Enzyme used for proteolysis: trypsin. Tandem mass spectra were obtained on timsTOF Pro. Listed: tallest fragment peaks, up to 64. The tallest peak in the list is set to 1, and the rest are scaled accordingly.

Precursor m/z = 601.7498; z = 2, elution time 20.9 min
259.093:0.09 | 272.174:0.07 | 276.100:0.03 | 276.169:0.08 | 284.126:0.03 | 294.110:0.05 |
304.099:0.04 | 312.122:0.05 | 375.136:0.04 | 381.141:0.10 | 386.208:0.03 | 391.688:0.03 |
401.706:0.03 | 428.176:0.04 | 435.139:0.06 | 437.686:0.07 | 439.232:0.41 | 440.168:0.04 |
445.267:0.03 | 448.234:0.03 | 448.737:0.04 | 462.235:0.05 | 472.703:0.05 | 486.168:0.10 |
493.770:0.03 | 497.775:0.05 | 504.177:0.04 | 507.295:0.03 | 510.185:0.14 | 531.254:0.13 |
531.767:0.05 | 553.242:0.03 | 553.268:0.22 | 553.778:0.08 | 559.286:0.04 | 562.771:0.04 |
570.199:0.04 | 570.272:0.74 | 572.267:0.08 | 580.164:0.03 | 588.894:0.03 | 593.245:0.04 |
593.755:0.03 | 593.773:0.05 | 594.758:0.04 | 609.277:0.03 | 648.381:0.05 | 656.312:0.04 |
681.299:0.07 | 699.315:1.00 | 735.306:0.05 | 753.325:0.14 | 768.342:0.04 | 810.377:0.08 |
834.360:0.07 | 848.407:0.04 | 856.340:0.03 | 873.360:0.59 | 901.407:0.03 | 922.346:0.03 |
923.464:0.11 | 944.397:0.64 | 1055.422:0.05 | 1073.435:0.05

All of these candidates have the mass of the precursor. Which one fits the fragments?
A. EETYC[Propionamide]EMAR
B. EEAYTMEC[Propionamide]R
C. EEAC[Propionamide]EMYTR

Candidate C. The number of matched b and y ions is 4 for A, 5 for B and 10 for C.

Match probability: 0.99
Marked peaks: 699.315 [y5] | 570.272 [y4] | 944.397 [y7] | 873.360 [y6] | 439.232 [y3] | 486.168 [b4-H2O] | 259.093 [b2] | 276.169 [y2] | 681.299 [y5-H2O] | 435.139 [C[Propionamide]EM internal] | 312.122 [b3-H2O] | 472.703 [y7^2] | 1073.435 [y8] | 1055.422 [y8-H2O] | 375.136 [EAC[Propionamide] internal] | 304.099 [C[Propionamide]E internal] | 504.177 [b4] | 428.176 [y6-H2O^2] | 856.340 [y6-NH3] | 276.100 [C[Propionamide]E-CO internal] | 553.242 [y4-NH3]